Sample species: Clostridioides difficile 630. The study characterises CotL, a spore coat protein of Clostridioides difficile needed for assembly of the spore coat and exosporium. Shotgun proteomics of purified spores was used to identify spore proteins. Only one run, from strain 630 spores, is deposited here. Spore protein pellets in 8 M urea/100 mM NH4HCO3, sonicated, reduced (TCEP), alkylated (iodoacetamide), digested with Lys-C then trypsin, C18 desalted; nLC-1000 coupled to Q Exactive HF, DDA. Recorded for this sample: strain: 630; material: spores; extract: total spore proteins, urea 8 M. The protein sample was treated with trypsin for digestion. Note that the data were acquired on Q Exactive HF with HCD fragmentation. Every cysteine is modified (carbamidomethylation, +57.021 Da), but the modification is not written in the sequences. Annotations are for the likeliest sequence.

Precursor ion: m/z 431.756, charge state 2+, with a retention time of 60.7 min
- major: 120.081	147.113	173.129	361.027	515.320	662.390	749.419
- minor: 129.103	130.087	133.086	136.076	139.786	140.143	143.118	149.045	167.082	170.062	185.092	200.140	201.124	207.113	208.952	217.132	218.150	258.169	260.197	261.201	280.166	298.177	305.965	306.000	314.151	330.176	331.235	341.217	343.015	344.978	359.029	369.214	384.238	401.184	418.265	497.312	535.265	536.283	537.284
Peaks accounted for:
y1: 147.11
y2: 218.15
y3: 331.24
y4: 418.27
y5: 515.32
y6: 662.39
y7: 749.42
b2: 201.12
y1-18: 129.10
y1-17: 130.09
y2-18: 200.14
y5-18: 497.31
a2: 173.13
internal-PS-18: 167.08
internal-PS: 185.09
internal-PSI-18: 280.17
internal-PSI: 298.18
internal-PSIA: 369.21
imm. F: 120.08
Putative peptide: ISFPSIAK
P(correct): 99%
Share of listed intensity explained: 68%; Cleavages seen: 7 of 7; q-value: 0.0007; Protein's organism: Clostridioides difficile; Observed mass: 861.497 Da; Residues the ladder does not order: none